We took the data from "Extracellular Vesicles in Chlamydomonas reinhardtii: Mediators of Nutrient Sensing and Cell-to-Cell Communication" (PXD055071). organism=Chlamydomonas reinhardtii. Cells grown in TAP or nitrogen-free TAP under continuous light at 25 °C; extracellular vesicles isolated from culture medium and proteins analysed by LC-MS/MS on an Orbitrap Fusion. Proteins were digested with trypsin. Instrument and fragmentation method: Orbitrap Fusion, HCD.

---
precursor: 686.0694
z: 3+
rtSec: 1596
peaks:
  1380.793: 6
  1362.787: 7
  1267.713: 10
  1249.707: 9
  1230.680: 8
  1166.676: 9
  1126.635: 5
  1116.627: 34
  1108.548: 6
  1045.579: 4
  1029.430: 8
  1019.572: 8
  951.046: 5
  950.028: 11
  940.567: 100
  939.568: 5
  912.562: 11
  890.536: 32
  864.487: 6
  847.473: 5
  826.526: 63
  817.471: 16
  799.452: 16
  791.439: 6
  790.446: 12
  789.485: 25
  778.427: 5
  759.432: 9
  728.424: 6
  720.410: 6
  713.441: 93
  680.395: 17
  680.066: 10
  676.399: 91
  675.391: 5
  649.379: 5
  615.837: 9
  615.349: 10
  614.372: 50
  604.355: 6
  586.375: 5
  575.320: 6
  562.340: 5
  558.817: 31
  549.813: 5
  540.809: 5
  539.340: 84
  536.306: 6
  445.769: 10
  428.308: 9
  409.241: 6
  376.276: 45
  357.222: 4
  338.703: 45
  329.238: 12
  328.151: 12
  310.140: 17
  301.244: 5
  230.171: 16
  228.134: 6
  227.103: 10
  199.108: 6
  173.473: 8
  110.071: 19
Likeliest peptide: [+229.1629]-VVGEVINPETIHYK[+229.1629]
Match confidence: 0.99
PTMs: a TMT 6/10/11-plex tag on the N-terminus and a TMT 6/10/11-plex tag on K14; Intensity explained: 82%; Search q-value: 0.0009; Stretches of unproven order: G3-E4
Labelled peaks:
110.07  immonium H
199.11  internal PE-CO
227.10  internal PE
228.13  internal IN
230.17  tag ion
301.24  a1
310.14  internal PET-H2O
328.15  internal PET
329.24  b1
338.70  y3++
376.28  y1
428.31  b2
445.77  y5++
539.34  y2
549.81  y7-H2O++
558.82  y7++
586.38  a4
614.37  b4
615.84  y8++
676.40  y3
680.07  prec-H2O+++
680.40  prec-NH3+++
713.44  b5
759.43  b12++
789.49  y4
826.53  b6
864.49  y13++
890.54  y5
940.57  b7
1019.57  y6
1116.63  y7
1230.68  y8
1249.71  b10-H2O
1267.71  b10
1362.79  b11-H2O
1380.79  b11